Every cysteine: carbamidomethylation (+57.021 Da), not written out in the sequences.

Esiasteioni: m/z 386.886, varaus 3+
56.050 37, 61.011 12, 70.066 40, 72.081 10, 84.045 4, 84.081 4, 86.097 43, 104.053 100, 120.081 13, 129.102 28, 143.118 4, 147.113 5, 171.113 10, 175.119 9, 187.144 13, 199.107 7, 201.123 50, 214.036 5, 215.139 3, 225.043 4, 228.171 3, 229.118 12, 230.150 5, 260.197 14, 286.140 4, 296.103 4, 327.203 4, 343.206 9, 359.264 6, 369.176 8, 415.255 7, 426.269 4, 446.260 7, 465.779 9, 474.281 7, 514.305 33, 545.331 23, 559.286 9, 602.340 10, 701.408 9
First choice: MPTKVQWLR (very strong)
Monoisotopic mass: 1157.6379 Da
Explained intensity: 56%
Backbone bonds with an ion: 7 of 8
From protein: Ribosomal protein L19 (CNAG_04448, J9VSC8)
Residues: 89-97
Protein's organism: Cryptococcus neoformans
Precursor neutral mass: 1157.636 Da
Order not fixed by the main ion series: W7-L8
Assignments: immonium M (104.05); immonium L/I (86.10); immonium P (70.07); y8^2 (514.31); immonium V (72.08); y4 (602.34); internal-PT-CO (171.11); y7^2 (465.78); y1 (175.12); y8^3 (343.21); y5 (701.41); internal-PT (199.11); y3 (474.28); y6^2 (415.26); internal-TK (230.15); internal-PTK (327.20); immonium K-NH3 (84.08); immonium Q-NH3 (84.05); internal-PTKV (426.27); internal-KV (228.17)

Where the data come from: Derived from Cryptococcus neoformans VNI. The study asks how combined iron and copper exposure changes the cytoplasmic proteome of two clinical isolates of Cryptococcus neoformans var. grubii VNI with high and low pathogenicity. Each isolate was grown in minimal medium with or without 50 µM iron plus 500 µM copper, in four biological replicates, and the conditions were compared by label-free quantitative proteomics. Proteolysis: trypsin. Measurements were performed with Q Exactive HF as the instrument.